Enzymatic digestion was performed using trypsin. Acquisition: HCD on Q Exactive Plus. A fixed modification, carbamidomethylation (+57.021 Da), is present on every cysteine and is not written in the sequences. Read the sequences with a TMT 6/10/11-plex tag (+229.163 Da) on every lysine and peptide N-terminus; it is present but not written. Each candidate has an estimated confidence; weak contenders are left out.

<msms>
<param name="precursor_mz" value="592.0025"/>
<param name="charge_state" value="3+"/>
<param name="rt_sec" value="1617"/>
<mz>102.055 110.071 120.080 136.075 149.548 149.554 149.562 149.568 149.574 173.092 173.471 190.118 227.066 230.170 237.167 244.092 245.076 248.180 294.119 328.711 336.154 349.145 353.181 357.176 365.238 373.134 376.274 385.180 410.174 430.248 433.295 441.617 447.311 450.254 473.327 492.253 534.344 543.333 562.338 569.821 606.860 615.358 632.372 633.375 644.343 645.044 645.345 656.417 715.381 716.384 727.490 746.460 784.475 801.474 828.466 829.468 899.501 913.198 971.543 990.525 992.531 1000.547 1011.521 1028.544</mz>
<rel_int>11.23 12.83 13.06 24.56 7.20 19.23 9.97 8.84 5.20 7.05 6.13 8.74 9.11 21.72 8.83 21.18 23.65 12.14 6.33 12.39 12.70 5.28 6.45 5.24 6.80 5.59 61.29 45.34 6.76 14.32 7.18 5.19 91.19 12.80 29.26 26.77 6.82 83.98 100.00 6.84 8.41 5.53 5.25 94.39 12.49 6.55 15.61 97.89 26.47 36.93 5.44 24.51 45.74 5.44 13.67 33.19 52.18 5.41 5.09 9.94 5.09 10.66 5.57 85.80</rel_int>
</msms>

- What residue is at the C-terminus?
  It is lysine (K).

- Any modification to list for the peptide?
  None to report.

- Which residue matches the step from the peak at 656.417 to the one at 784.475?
  gap=128.058; residue=glutamine (Q); residue mass=128.059

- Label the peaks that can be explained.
  immonium E = 102.055; DE-H2O internal = 227.066; intact tag = 230.170; QD internal = 244.092; DE internal = 245.076; LQD internal = 357.176; QDE internal = 373.134; y1 = 376.274; b2 = 430.248; y2 = 447.311; b3 = 543.333; y3 = 562.338; y4 = 633.375; b4 = 656.417; y5 = 746.460; b5 = 784.475; b6 = 899.501; y7 = 990.525; a7 = 1000.547; b7-NH3 = 1011.521; b7 = 1028.544

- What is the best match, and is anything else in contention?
  AELLQDELADAK (confidence 99%)

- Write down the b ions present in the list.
  b2, b3, b4, b5, b6 and b7.

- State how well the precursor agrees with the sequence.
  The error is -3.9 ppm relative to the theoretical m/z of 592.0048.

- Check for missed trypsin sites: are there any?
  No missed sites.

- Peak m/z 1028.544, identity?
  m/z 1028.544 represents b7, namely the first 7 residues (AELLQDE), charge 1+.